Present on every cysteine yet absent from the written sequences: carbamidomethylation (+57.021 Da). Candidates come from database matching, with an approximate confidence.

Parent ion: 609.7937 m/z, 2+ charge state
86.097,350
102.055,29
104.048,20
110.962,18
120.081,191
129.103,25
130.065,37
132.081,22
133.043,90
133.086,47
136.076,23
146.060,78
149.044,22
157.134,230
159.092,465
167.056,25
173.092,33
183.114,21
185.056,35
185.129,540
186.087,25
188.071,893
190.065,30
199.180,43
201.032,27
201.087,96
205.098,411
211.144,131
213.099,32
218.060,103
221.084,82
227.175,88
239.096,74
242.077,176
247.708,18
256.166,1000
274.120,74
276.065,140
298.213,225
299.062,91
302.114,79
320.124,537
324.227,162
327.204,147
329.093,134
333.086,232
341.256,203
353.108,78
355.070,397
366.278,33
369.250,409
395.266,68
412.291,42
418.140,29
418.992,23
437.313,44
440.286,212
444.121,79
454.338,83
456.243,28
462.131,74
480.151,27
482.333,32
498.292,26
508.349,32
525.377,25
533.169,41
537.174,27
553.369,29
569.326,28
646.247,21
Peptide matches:
- LAALLAEGCDW [almost certain, 99%]
Modifications: only the fixed ones
Calculated mass: 1217.5751 Da
Precursor mass error: -1.8 ppm
Share of listed intensity explained: 60%
Cleavages seen: 9 of 10
Neutral mass: 1217.573 Da
Residues the ladder does not order: L1-A2
Explained peaks: y1 +W 205.098 | y2 +D 320.124 | y3 +C 480.151 | y4 +G 537.174 | b2 +LA 185.129 | b3 +A 256.166 | b4 +L 369.250 | b5 +L 482.333 | b6 +A 553.369 | y2-18 302.114 | a2 157.134 | a4 341.256 | a5 454.338 | a6 525.377 | internal AE-28 173.092 | internal GC-28 190.065 | internal LL-28 199.180 | internal AE 201.087 | internal GC 218.060 | internal LL 227.175 | internal CD 276.065 | internal ALL 298.213 | internal GCD 333.086 | internal AEGC 418.140 | internal EGCD 462.131 | immonium L/I 86.097 | immonium E 102.055 | immonium C(cam) 133.043 | immonium W 159.092

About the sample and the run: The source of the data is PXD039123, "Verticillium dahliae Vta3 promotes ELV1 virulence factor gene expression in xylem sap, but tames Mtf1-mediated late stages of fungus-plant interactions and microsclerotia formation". Species of origin: Verticillium dahliae JR2. Sample details: strain: JR2; material: mycelium; medium: potato dextrose medium; time: 5 days growth; extract: GFP-Trap pull-down eluate. Digestion: trypsin. Instrument | Q Exactive HF. Where isotope peaks gave a fragment's charge, it was converted to its singly charged m/z.